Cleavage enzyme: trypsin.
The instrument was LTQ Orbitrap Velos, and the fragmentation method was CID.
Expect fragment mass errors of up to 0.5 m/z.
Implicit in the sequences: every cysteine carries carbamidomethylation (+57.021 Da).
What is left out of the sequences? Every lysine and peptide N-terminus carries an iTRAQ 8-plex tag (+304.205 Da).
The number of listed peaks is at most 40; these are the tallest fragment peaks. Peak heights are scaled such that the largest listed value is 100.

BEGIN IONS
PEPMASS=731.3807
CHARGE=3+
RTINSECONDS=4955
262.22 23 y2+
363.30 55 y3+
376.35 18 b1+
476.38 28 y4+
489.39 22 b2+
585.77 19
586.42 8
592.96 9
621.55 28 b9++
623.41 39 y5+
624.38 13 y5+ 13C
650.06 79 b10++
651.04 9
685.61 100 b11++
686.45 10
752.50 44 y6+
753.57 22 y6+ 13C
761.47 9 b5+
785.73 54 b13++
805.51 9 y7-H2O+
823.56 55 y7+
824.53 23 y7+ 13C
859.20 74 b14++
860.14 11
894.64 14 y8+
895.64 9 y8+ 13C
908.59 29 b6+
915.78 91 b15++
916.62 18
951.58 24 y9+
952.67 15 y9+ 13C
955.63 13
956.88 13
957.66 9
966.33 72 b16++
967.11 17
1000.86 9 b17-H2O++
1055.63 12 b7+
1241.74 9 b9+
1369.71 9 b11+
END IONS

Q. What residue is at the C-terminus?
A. R (arginine).

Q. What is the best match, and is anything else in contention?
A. AIGNTFFDAGAAEFLTSR
Reliability: very strong, 99%

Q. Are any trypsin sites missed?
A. No site was missed.

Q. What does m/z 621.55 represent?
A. m/z 621.55 is due to b9++, that is, the first 9 residues (AIGNTFFDA), charge 2+.